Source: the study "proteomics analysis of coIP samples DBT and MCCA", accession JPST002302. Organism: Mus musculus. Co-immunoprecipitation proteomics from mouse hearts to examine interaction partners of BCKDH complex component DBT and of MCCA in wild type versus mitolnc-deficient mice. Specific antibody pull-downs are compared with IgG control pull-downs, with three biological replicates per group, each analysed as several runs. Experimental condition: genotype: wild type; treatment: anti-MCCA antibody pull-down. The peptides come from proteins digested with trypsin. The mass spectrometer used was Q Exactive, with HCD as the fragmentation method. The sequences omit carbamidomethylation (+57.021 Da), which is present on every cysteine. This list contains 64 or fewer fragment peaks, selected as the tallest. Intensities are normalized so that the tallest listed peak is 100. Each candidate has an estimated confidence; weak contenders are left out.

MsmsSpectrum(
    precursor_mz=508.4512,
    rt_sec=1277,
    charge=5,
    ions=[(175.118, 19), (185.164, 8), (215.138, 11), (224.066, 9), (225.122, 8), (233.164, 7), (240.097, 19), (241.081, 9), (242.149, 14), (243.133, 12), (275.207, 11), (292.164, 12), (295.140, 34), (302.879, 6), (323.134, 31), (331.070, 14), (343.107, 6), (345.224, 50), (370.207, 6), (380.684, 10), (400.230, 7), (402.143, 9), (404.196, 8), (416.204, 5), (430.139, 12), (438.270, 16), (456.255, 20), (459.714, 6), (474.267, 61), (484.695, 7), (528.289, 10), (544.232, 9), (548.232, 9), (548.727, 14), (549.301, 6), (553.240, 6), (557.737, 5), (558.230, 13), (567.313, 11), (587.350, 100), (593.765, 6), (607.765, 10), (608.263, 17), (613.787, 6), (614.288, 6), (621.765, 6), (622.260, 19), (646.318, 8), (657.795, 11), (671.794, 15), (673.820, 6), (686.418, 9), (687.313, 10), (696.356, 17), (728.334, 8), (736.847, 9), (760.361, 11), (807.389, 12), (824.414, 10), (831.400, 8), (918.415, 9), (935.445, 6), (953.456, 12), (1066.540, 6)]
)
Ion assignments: no assignments
Top hit: no peptide assigned